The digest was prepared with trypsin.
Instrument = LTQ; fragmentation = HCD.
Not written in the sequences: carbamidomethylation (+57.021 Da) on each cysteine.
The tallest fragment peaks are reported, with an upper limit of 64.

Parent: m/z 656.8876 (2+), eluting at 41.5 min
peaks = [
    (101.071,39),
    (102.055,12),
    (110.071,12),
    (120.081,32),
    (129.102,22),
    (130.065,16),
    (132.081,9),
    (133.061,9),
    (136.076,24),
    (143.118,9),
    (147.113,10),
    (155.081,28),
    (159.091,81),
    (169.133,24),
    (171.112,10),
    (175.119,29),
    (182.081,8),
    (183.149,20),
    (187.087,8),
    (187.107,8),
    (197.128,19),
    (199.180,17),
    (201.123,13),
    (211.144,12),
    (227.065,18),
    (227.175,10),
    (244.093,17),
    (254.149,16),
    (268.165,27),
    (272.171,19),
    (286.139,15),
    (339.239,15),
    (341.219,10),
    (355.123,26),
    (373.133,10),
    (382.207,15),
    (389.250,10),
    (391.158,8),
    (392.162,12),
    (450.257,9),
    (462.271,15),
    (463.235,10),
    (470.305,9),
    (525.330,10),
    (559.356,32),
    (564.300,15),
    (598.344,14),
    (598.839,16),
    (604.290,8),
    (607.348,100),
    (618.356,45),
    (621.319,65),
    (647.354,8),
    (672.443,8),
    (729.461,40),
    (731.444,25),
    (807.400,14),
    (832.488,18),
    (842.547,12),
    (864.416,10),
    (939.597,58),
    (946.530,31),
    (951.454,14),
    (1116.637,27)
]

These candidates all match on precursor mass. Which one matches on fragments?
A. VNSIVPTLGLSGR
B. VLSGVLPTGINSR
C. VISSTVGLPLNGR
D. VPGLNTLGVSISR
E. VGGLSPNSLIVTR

Option D.

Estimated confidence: fairly confident, 90%
Matched peaks: 169.133 -> a2, 175.119 -> y1, 197.128 -> b2, 254.149 -> b3, 268.165 -> int(PGL), 382.207 -> int(PGLN), 462.271 -> y4, 598.344 -> y12-H2O²⁺, 598.839 -> y12-NH3²⁺, 607.348 -> y12²⁺, 618.356 -> y6, 731.444 -> y7, 832.488 -> y8, 946.530 -> y9, 1116.637 -> y11